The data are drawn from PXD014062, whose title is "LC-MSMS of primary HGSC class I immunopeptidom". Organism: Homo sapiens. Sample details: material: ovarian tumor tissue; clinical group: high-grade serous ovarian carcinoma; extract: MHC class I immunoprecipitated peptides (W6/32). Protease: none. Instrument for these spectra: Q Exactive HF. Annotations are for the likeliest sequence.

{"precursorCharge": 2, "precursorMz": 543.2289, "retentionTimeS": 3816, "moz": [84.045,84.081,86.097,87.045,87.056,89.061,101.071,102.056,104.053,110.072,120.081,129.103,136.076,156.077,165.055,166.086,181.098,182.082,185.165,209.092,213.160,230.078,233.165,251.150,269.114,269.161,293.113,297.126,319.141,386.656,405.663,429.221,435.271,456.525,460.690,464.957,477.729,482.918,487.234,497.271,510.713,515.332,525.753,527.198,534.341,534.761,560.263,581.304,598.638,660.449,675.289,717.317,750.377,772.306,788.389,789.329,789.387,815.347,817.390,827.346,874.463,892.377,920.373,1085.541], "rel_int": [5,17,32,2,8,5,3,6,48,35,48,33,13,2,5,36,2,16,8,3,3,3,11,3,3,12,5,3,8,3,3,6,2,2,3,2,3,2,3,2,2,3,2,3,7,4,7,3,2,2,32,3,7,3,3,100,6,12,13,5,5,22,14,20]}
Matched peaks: immonium N 87.056, immonium M 104.053, immonium F 120.081, y1 166.086, internal DN 230.078, y2 297.126, b7-NH3++ 386.656, b4 429.221, b8++ 460.690, b5 560.263, b6 675.289, b7-NH3 772.306, b7 789.329, a8 892.377, b8 920.373
Proposed peptide: ARSNMDNMF (firm)
Modified residues: none
Formula: C43H68N14O15S2
Theoretical neutral mass: 1084.4430 Da
Mass error: +0.2 ppm
Bond coverage: 5 of 8
From protein: Keratin, type II cytoskeletal 8 (KRT8, P05787)
Residues: 132-140
Taxon: Homo sapiens